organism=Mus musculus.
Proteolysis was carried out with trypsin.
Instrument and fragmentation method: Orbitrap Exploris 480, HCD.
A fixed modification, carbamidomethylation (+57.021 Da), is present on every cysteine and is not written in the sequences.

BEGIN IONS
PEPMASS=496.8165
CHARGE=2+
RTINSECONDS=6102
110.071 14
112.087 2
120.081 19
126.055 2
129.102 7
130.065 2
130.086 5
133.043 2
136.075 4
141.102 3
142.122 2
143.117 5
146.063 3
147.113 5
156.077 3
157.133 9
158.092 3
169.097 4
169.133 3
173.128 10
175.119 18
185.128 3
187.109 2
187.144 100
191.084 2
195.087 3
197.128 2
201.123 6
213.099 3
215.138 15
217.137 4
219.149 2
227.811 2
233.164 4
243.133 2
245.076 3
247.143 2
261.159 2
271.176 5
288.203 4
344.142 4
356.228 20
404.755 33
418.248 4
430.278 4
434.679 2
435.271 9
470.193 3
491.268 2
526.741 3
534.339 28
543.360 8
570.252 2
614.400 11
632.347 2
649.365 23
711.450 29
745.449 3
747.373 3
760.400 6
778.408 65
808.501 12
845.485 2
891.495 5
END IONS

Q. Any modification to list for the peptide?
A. No reportable modification.

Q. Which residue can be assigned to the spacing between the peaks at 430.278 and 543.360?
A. A difference of 113.082 is observed; it matches leucine or isoleucine (L/I), residue mass 113.084.

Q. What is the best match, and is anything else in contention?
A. ALPPALAALR (99%)

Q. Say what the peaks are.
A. R-17 immonium (112.09); a2 (157.13); y1-17 (158.09); y1 (175.12); b2 (185.13); y2-17 (271.18); y2 (288.20); y7^2 (356.23); y8^2 (404.76); y4 (430.28); y5 (543.36); y6 (614.40); y7 (711.45); y8 (808.50)
Probably co-isolated: TLEDVFLR, 2+, precursor 496.78. Ions: b2 (215.14); y3 (435.27); y4 (534.34); y5 (649.37); y6 (778.41); y7 (891.50)